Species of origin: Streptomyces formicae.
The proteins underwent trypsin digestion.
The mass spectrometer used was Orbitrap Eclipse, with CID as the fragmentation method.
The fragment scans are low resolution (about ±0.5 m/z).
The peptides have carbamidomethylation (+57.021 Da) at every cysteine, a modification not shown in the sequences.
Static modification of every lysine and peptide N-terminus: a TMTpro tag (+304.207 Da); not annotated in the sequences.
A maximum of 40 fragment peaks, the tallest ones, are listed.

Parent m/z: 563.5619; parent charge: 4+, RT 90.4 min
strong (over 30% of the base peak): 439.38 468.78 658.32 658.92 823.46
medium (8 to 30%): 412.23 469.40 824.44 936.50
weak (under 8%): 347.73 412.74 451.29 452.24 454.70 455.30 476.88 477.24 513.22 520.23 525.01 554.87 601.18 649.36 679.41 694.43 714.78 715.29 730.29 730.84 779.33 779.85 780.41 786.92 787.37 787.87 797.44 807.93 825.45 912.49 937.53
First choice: FLEEIPDTHLDWK
ID confidence: high
Chemical formula: C93[13C]14H161N19[15N]4O29
Calculated monoisotopic mass: 2250.2182 Da
Explained intensity: 58%
Backbone bonds with an ion: 5 of 12
Protein match: DNA 3'-5' helicase (KY5_4888, A0A291QEG4)
Location: 739-751
Species: Streptomyces formicae
Measured neutral mass: 2250.218 Da
Residues whose order the peaks leave open: F1-E3, P6-D11
Peak identities: 658.32: y8++, 439.38: y8+++, 823.46: b4+, 468.78: b5++, 824.44: b4+ isotope, 412.23: b4++, 936.50: b5+, 451.29: y1+, 694.43: b3+, 779.33: y10++, 937.53: b5+ isotope, 714.78: y9++, 807.93: b11++